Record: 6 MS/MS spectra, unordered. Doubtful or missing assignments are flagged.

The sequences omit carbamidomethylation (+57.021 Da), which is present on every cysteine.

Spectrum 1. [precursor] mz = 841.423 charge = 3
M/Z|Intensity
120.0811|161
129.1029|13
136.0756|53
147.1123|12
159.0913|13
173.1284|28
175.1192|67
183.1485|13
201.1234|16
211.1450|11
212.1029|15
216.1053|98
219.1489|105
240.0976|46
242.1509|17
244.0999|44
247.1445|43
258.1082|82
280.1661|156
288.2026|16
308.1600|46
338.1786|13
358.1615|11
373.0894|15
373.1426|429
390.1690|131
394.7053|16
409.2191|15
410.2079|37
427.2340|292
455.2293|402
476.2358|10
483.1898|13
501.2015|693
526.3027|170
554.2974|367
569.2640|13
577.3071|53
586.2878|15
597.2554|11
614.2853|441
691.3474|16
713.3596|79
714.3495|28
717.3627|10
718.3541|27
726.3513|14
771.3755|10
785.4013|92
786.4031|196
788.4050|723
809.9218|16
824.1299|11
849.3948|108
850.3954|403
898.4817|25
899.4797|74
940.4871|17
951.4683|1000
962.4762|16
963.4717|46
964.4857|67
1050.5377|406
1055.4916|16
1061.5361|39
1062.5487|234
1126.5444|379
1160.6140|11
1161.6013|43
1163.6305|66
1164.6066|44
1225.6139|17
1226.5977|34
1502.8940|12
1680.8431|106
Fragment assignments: none made
What it could be: unassigned

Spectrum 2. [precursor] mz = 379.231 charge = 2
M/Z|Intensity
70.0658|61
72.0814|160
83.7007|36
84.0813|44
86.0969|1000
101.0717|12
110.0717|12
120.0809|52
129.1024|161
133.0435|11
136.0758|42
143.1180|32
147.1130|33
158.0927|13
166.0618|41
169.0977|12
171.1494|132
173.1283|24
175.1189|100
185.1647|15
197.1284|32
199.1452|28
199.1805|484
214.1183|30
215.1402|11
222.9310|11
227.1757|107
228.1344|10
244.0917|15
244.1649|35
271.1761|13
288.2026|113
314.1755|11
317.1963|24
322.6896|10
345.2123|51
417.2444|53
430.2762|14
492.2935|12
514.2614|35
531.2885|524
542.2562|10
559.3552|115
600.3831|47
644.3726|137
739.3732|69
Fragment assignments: y1 175.1189, y2 288.2026, y5 531.2885, y6 644.3726, y6++ 322.6896, b2 227.1757, y1-NH3 158.0927, y2-NH3 271.1761, y5-NH3 514.2614, y6-NH3++ 314.1755, a2 199.1805, int DGA 244.0917, imm L/I 86.0969
What it could be:
  LIDGAIR - 0.60
  none of these - 0.40

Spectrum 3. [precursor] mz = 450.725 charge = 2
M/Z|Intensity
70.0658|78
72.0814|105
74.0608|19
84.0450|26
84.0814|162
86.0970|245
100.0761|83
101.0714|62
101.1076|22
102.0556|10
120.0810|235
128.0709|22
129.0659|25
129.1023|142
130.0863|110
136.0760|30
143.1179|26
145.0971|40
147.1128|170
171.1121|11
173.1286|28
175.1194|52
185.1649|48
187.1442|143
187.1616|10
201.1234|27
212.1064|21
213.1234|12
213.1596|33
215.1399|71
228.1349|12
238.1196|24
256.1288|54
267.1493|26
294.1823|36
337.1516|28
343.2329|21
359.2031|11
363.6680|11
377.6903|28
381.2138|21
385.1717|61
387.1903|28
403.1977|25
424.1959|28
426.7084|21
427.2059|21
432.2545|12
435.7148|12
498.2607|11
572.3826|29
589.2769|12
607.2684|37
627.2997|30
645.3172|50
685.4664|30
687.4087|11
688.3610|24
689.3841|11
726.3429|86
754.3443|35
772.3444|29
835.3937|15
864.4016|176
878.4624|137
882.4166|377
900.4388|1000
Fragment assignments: none made
What it could be: unknown

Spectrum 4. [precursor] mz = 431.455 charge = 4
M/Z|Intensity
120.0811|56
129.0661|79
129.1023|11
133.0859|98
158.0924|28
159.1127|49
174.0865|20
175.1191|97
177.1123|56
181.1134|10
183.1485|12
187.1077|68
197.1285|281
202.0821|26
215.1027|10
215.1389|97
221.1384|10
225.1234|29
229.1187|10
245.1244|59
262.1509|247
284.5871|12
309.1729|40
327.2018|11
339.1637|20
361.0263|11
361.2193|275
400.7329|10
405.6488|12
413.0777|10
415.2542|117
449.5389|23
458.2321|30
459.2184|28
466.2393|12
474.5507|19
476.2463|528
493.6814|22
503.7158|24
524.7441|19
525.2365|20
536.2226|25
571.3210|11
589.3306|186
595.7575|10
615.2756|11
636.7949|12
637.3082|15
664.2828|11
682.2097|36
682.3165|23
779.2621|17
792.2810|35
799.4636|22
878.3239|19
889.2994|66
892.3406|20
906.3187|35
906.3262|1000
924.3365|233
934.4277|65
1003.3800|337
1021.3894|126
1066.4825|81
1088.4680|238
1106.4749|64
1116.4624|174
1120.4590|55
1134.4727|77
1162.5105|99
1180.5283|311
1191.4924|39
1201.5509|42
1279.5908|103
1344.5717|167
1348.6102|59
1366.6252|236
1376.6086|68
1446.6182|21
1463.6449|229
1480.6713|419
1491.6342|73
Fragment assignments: none made
What it could be: no confident match

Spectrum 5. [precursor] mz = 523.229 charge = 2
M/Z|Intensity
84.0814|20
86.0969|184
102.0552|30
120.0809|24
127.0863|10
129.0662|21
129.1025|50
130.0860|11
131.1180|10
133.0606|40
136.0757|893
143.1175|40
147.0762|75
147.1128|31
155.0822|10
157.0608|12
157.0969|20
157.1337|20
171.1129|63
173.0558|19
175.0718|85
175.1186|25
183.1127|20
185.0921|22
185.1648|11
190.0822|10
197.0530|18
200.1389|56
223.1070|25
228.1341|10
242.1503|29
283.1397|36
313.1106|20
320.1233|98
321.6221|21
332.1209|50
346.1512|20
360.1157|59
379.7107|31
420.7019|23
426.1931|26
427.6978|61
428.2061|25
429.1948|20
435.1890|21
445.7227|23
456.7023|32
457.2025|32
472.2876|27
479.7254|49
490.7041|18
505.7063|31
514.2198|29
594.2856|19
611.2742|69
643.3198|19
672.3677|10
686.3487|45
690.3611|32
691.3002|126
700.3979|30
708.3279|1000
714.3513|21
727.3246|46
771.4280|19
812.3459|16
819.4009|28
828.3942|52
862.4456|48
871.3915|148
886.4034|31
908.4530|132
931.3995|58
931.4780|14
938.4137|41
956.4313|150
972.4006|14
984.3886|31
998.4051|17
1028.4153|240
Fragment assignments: none made
What it could be: unknown

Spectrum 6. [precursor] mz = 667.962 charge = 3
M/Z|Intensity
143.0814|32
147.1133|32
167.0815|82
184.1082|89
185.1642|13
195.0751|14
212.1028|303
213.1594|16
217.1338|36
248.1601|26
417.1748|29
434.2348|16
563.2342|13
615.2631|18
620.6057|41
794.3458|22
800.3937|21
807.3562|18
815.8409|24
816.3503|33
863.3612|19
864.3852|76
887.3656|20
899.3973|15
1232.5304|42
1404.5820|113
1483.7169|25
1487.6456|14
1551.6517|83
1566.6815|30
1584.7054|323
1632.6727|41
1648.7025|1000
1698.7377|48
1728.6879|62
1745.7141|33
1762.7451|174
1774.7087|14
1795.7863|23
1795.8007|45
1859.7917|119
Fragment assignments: none made
What it could be: unassigned

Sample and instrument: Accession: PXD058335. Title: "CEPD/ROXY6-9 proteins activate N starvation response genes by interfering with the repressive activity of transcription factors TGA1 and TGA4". This sample is of Arabidopsis thaliana origin. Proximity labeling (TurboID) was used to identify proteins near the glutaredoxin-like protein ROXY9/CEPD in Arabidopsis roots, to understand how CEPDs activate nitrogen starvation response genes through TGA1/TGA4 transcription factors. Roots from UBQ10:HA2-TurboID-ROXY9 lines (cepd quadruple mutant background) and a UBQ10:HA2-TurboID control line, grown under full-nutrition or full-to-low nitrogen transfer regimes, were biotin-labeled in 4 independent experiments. Digest: trypsin. The mass spectrometer used for acquisition was Q Exactive HF. Fragment m/z values are singly charged equivalents where a charge could be assigned, and as recorded otherwise.